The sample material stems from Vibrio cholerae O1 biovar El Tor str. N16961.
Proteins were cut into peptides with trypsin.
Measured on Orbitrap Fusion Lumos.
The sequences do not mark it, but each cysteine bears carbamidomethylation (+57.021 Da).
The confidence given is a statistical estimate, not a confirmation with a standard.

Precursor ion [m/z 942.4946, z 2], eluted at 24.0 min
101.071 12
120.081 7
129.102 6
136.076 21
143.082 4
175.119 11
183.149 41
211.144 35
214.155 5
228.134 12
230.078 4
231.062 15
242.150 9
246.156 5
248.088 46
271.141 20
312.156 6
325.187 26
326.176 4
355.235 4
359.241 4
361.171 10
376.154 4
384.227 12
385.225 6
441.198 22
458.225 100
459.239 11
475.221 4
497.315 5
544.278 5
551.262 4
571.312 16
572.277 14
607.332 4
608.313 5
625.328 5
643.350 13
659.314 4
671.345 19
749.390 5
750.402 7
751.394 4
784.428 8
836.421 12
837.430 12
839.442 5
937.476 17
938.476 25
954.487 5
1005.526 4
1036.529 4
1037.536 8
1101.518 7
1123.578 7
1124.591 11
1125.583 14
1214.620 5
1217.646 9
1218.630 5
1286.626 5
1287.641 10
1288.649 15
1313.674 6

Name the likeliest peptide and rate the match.
1. QLINSSPVDM[Oxidation]LVIPLND (confidence 0.98)

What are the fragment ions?
101.07	a1
214.16	a2
230.08	y2-H2O
231.06	y2-NH3
242.15	b2
248.09	y2
312.16	int(PVD)
325.19	int(PLN)
355.24	b3
361.17	y3
376.15	int(DM[Oxidation]L)
441.20	y4-NH3
458.23	y4
475.22	int(VDM[Oxidation]L)
571.31	y5
572.28	int(PVDM[Oxidation]L)
625.33	b6-H2O
643.35	b6
671.35	int(PVDM[Oxidation]LV)
937.48	b9-NH3
954.49	b9
1101.52	b10
1214.62	b11
1313.67	b12

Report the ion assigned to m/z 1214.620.
The annotation at m/z 1214.620 is b11, which stands for the first 11 residues (QLINSSPVDML), charge 1+.